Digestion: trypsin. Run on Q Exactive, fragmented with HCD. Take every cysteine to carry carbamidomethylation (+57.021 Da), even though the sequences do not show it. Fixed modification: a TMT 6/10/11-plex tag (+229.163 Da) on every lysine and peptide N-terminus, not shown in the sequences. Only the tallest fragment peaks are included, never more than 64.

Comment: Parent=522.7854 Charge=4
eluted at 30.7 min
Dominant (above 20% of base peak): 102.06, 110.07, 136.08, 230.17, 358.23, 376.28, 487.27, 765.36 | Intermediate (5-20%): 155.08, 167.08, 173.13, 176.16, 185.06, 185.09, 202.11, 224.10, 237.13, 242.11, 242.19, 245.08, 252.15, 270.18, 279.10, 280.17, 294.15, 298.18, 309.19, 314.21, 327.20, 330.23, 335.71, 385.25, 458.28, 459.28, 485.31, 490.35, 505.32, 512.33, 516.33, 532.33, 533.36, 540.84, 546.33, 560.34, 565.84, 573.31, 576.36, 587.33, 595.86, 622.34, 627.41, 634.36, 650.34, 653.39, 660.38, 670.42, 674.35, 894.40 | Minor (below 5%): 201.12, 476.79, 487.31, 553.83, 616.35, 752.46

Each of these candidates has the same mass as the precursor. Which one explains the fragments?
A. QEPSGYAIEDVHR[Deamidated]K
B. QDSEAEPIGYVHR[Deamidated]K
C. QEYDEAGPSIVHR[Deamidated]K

C, that is, QEYDEAGPSIVHR[Deamidated]K.

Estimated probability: 0.90
Ions assigned: 102.06 is Imm-E; 110.07 is Imm-H; 136.08 is Imm-Y; 155.08 is internal-GP; 167.08 is internal-PS-H2O; 173.13 is internal-SI-CO; 185.09 is internal-PS; 201.12 is internal-SI; 224.10 is internal-GPS-H2O; 230.17 is intact tag; 237.13 is internal-VH; 242.11 is internal-GPS; 245.08 is internal-DE; 279.10 is internal-YD; 280.17 is internal-PSI-H2O; 298.18 is internal-PSI; 327.20 is y3-NH3++; 330.23 is a1+; 335.71 is y3++; 358.23 is b1+; 376.28 is y1+; 385.25 is y4++; 459.28 is a2+; 476.79 is y6-NH3++; 485.31 is y6++; 487.27 is b2+; 516.33 is y2-NH3+; 533.36 is y2+; 553.83 is y8-NH3++; 622.34 is a3+; 650.34 is b3+; 653.39 is y3-NH3+; 670.42 is y3+; 752.46 is y4-NH3+; 765.36 is b4+; 894.40 is b5+